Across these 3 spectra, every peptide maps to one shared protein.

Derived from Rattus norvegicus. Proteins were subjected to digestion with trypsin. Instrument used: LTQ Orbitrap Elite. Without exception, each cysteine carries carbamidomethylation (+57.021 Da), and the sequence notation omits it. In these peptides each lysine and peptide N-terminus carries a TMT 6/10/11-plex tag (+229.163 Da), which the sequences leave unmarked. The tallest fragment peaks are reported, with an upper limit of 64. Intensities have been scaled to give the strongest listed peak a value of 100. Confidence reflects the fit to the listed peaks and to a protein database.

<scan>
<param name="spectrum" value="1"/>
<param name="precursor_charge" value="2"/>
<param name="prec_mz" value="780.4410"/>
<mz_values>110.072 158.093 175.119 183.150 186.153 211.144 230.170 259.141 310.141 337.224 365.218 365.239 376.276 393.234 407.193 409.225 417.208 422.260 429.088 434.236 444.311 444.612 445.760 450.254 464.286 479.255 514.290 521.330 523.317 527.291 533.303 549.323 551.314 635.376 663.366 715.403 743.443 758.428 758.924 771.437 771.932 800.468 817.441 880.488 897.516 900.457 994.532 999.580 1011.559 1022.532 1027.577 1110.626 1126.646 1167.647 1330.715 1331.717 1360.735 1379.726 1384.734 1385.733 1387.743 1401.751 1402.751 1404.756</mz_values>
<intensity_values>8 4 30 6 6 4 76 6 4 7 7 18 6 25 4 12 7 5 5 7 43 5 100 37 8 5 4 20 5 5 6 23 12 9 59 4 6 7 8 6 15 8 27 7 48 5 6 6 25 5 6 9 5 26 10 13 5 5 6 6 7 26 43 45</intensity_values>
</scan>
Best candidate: YGVNPGPIVGTTR
Confidence: 0.99
Alternative assignments: -
Matched peaks: y1-NH3 at 158.093, y1 at 175.119, internal PI-CO at 183.150, internal PI at 211.144, whole tag at 230.170, y2-NH3 at 259.141, internal PGPI at 365.218, a1 at 365.239, b1 at 393.234, y4-NH3 at 417.208, a2 at 422.260, y4 at 434.236, b2 at 450.254, internal PGPIV at 464.286, a3 at 521.330, y5 at 533.303, b3 at 549.323, a4 at 635.376, b4 at 663.366, y7 at 743.443, precursor-H2O++ at 771.437, precursor-NH3++ at 771.932, y8 at 800.468, b6 at 817.441, y9-NH3 at 880.488, y9 at 897.516, y10-NH3 at 994.532, a8 at 999.580, y10 at 1011.559, b8 at 1027.577, y11 at 1110.626, b9 at 1126.646, y12 at 1167.647

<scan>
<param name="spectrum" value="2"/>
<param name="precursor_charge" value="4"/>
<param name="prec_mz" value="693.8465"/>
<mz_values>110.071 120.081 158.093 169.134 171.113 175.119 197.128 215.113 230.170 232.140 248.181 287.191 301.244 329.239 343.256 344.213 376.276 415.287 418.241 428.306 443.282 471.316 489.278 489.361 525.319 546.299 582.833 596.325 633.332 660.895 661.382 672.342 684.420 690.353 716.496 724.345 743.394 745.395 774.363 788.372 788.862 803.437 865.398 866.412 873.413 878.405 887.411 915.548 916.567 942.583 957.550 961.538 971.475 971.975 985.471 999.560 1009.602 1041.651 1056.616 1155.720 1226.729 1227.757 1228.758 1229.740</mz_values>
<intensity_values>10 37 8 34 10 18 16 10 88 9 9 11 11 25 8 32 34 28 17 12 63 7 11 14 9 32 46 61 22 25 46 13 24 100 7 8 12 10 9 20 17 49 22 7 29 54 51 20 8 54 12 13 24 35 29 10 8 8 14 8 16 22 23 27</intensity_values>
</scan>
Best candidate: GPPDFSSDEEREPTPVLGSGASVGR
Confidence: 0.99
Alternative assignments: -
Matched peaks: Imm-F at 120.081, y1-NH3 at 158.093, y1 at 175.119, y2-NH3 at 215.113, whole tag at 230.170, y2 at 232.140, b1 at 287.191, y4 at 418.241, y5 at 489.278, y6 at 546.299, b4 at 596.325, y7 at 633.332, y8-H2O at 672.342, y8 at 690.353, b5 at 743.394, y9 at 803.437, b14-H2O++ at 878.405, b14++ at 887.411, y19++ at 971.975, b16++ at 985.471, y11 at 999.560

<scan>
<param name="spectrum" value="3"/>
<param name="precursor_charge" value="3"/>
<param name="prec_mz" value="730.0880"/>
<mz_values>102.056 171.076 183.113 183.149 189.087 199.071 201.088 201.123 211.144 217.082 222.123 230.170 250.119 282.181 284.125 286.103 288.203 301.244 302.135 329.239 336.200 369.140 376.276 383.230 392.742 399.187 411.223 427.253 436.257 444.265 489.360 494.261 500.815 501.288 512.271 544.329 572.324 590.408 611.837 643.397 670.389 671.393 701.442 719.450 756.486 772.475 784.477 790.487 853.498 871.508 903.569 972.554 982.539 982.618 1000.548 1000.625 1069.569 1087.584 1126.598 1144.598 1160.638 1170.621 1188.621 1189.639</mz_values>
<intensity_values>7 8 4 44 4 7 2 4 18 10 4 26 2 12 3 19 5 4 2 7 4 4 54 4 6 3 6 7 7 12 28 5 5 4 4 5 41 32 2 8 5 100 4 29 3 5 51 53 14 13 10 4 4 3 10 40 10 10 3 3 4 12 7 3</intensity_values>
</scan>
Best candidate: VDGAVISESTPIAETIK
Confidence: 0.99
Alternative assignments: -
Matched peaks: Imm-E at 102.056, internal ST-H2O at 171.076, internal IS-H2O at 183.113, internal PI-CO at 183.149, internal ST at 189.087, internal SE-H2O at 199.071, internal AE at 201.088, internal IS at 201.123, internal PI at 211.144, internal SE at 217.082, whole tag at 230.170, internal PIA at 282.181, internal AET-H2O at 284.125, a1 at 301.244, internal AET at 302.135, b1 at 329.239, y1 at 376.276, internal TPIA at 383.230, internal PIAE at 411.223, b2 at 444.265, y2 at 489.360, y7++ at 500.815, b3 at 501.288, internal PIAET at 512.271, a4 at 544.329, b4 at 572.324, y3 at 590.408, a5 at 643.397, b5 at 671.393, y4-H2O at 701.442, y4 at 719.450, a6 at 756.486, y5-H2O at 772.475, b6 at 784.477, y5 at 790.487, b7-H2O at 853.498, b7 at 871.508, y6 at 903.569, a8 at 972.554, b8-H2O at 982.539, y7-H2O at 982.618, b8 at 1000.548, y7 at 1000.625, b9-H2O at 1069.569, b9 at 1087.584, a10 at 1160.638, b10-H2O at 1170.621, b10 at 1188.621

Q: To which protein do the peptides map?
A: Lamina-associated polypeptide 2, isoform beta (Tmpo, Q62733).

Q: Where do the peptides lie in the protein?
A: GPPDFSSDEEREPTPVLGSGASVGR (61-85), YGVNPGPIVGTTR (126-138), VDGAVISESTPIAETIK (269-285).

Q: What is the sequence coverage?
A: The protein has 452 residues and they cover 55 of them (12%).